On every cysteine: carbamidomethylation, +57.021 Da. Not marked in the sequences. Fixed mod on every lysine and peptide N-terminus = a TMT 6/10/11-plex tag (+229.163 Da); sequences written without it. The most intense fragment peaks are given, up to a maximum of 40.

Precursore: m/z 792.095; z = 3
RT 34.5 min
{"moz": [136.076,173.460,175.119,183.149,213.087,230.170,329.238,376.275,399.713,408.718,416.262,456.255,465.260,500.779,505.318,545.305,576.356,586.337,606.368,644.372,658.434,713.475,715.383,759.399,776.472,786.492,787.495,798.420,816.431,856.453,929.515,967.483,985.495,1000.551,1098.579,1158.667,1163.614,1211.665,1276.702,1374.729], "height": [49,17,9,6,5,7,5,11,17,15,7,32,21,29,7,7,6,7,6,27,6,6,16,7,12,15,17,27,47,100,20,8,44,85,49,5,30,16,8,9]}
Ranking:
1) VEGAETLAYLIEPDVELQR (0.99)
Share of listed intensity explained: 72%
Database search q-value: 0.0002
Order not fixed by the main ion series: E2-A4, L17-Q18
Annotated peaks: 856.453 (y7), 1000.551 (b8), 1098.579 (y9), 136.076 (immonium Y), 816.431 (b6), 985.495 (y8), 1163.614 (b9), 644.372 (y5), 798.420 (b6-H2O), 929.515 (b7), 715.383 (b5), 1211.665 (y10), 175.119 (y1), 1374.729 (y11), 967.483 (y8-H2O), 1276.702 (b10), 230.170 (whole tag), 545.305 (y4), 759.399 (y6), 416.262 (y3), 586.337 (b4), 329.238 (b1), 213.087 (int PD)

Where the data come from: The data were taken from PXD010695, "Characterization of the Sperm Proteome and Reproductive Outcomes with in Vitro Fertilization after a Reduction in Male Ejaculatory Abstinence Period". Origin (species): Homo sapiens. Sample conditions: material: sperm from semen; clinical group: normal. The digest was prepared with trypsin. These are HCD spectra acquired on Orbitrap Fusion.